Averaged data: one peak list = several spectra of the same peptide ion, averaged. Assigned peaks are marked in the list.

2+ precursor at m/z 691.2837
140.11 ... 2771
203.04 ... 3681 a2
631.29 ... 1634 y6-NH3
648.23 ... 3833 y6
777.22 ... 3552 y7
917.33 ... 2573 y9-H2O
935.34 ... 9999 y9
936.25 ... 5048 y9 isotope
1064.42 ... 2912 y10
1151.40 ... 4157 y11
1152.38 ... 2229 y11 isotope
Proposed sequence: ETSEGTEEDDAAK
Confidence in the match: fairly confident
Modifications: none; Chemical formula: C53H84N14O29; Monoisotopic mass: 1380.5529 Da; Order taken from the database: E1-T2, G5-T6, E8-K13

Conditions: The sample material stems from Zea mays. Dissociation method: HCD. Fragments were measured at unit resolution, so match them within 0.5 m/z.